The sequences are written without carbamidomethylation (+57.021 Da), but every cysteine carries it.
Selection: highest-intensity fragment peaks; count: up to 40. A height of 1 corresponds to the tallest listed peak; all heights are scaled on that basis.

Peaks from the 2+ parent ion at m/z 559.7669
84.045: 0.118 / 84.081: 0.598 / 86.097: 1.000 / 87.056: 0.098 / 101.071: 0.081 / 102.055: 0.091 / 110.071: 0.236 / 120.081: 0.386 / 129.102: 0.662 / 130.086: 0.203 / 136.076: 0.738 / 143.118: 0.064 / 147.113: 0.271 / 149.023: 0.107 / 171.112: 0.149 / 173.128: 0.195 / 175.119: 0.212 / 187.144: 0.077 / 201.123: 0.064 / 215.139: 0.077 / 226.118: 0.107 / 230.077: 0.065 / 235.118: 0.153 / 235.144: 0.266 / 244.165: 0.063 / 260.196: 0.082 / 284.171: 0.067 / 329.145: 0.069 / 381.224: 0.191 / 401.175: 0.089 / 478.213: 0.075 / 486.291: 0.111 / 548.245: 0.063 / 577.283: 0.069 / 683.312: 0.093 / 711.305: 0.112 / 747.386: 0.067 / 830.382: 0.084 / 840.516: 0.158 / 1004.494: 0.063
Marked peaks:
  147.113 y1 +K
  401.175 b3 +ERD
  548.245 b4 +F
  711.305 b5 +Y
  129.102 y1-H2O
  130.086 y1-NH3
  102.055 a1
  683.312 a5
  84.045 E-H2O immonium
  84.081 K-NH3 immonium
  87.056 N immonium
  120.081 F immonium
  136.076 Y immonium
Rank 1: ERDFYFNK (highly likely)
Calculated monoisotopic mass: 1117.5193 Da
Mass error: -0.0 ppm
Bond coverage: 4 of 7
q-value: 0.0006

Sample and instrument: Sample origin: Schistosoma mansoni. Experimental condition: material: male head; time: adult, 45 days after mouse infection; sex: male. Enzyme: trypsin.